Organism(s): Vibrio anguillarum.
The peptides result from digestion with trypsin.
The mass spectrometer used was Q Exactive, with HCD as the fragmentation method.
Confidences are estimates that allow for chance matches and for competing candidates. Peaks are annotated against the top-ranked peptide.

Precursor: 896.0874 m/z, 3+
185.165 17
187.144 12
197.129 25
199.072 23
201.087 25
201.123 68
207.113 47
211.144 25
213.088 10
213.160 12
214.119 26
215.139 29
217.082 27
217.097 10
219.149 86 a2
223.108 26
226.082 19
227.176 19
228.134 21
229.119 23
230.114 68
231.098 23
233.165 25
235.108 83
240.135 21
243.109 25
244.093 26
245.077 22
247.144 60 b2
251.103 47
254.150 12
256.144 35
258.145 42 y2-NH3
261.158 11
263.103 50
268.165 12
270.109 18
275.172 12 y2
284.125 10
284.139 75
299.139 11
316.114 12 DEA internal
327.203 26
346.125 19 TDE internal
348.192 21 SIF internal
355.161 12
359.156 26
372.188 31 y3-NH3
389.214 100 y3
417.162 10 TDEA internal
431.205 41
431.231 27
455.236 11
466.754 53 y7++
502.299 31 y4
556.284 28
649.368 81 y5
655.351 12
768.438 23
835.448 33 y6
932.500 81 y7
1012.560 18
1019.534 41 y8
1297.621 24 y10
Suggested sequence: VFSYTDEAESIFDYSPWFINQK
Match confidence: fairly high, 90%
Calculated mass: 2685.2275 Da | Error: +4.8 ppm | Share of listed intensity explained: 37% | From protein: Ribosome maturation factor RimM (rimM, A0A191W1J4) | Residues: 33-54 | Species: Vibrio anguillarum | Measured neutral mass: 2685.240 Da